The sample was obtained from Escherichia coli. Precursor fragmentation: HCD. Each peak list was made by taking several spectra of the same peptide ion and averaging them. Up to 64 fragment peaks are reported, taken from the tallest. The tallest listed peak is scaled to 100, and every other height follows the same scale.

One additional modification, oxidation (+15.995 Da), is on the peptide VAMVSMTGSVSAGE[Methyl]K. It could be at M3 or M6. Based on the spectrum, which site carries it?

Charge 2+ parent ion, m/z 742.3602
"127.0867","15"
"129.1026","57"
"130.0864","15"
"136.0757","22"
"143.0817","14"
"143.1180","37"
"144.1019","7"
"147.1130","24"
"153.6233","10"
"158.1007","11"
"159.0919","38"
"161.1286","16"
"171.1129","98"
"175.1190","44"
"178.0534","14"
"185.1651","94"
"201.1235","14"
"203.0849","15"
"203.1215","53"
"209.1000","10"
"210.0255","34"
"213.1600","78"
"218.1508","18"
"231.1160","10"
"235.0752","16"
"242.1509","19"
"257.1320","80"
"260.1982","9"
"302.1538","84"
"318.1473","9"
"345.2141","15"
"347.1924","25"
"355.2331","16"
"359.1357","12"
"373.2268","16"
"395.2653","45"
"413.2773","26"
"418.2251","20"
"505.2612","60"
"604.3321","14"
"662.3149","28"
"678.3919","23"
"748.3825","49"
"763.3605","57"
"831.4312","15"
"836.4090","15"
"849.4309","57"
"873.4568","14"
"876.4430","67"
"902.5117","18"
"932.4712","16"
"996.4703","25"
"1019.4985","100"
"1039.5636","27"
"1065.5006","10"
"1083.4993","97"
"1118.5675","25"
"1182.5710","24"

Putting the modification on M6 matches b_3 at 302.1538, y_10 at 996.4703 and y_11 at 1083.4993; putting it on M3 does not. The site is M6, and the peptide is written VAMVSM[Oxidation]TGSVSAGE[Methyl]K.

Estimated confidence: 90%
Next best: VAMVSM[Oxidation]TGSVSAGEK[Methyl] (10%)
Interpreted peaks for the leading candidate:
y_1: 147.1130
y_3: 347.1924
y_4: 418.2251
y_5: 505.2612
y_6: 604.3321
y_8: 748.3825
y_9: 849.4309
y_10: 996.4703
y_11: 1083.4993
y_12: 1182.5710
b_2: 171.1129
b_3: 302.1538
y_1-H2O: 129.1026
y_1-NH3: 130.0864
y_10-CH4SO: 932.4712
y_11-CH4SO: 1019.4985
y_12-CH4SO: 1118.5675
a_2: 143.1180
internal MVS: 318.1473